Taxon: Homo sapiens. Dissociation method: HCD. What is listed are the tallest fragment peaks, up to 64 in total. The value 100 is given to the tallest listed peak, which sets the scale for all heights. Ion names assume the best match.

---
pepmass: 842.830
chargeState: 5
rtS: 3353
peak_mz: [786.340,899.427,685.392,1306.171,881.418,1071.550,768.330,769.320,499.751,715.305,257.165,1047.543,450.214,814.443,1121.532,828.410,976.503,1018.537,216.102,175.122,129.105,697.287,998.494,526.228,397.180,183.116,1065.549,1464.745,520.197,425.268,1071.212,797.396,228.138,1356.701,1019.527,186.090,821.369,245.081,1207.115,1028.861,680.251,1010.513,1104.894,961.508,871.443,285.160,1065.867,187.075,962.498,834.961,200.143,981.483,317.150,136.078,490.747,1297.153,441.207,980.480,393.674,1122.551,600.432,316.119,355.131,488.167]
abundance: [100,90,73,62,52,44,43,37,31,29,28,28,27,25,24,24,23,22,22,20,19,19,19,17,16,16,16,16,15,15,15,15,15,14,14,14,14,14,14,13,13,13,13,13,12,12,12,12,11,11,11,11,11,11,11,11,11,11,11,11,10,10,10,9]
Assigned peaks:
- 871.443: y22³⁺
- 1464.745: y25²⁺ +SQT
- 1028.861: y27³⁺ +GV
- 1071.550: y29³⁺ +AG
- 228.138: b2 +QV
- 715.305: b7
- 786.340: b8 +A
- 899.427: b9 +L
- 998.494: b10 +V
- 397.180: b4-NH3
- 697.287: b7-H2O
- 768.330: b8-H2O
- 881.418: b9-H2O
- 980.480: b10-H2O
- 200.143: a2
- 317.150: internal-SQT
- 136.078: Y immonium
- 981.483: b10-H2O+i
Match: QVADEGDALVAGGVSQTPSYLSC(+57.02)KSETEVKKVFLQQLEV (prob. 60%)
Measured neutral mass: 4209.114 Da